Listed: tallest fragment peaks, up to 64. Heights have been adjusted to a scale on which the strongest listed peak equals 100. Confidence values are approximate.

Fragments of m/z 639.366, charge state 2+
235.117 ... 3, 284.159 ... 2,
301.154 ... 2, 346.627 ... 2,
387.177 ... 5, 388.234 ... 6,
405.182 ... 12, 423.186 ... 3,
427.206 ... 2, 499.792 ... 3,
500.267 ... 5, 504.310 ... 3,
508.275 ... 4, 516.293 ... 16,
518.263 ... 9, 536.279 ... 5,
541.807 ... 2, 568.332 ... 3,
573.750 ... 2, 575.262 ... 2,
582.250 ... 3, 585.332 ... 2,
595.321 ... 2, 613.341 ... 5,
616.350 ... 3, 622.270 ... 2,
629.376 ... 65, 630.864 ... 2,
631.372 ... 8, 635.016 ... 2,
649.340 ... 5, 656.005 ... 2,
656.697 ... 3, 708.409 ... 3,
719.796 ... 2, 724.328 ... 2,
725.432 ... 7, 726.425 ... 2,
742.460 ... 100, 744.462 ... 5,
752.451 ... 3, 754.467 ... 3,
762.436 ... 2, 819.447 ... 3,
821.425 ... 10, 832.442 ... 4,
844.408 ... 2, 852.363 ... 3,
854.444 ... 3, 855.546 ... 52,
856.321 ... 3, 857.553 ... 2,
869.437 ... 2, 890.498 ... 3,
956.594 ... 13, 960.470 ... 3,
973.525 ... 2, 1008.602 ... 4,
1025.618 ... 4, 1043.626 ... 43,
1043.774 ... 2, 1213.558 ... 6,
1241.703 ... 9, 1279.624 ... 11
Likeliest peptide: SFSTIILQVNR
Estimated probability: 99%
Could also be: n/a
Elemental formula: C57H96N16O17; Calculated mass: 1276.7139 Da; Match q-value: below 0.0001; Neutral mass: 1276.717 Da; Stretches of unproven order: S1-F2, V9-R11
Peaks accounted for: {"y3": 388.234, "y4": 516.293, "y5": 629.376, "y6": 742.460, "y7": 855.546, "y8": 956.594, "y9": 1043.626, "b4": 423.186, "b5": 536.279, "b7": 762.436, "b8": 890.498, "y6-NH3": 725.432, "y9-H2O": 1025.618, "b4-H2O": 405.182, "b5-H2O": 518.263}

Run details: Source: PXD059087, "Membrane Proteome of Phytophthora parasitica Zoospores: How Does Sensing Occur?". This one is from Phytophthora nicotianae. Flagella and cell bodies separated, membrane proteins enriched (Mem-PER kit), SDS-PAGE gel bands trypsin-digested, C18 desalted; nanoElute C18 Aurora column, timsTOF Pro, positive DDA-PASEF, PEAKS label-free quantification. Sample details: material: zoospore flagella membrane fraction; time: zoospore stage; medium: V8 liquid medium, then 2% water agar for 7 days, zoospores released in water; extract: membrane-enriched (Mem-PER), SDS-PAGE gel band in-gel tryptic digest. The digest was prepared with trypsin. These spectra were measured on timsTOF Pro.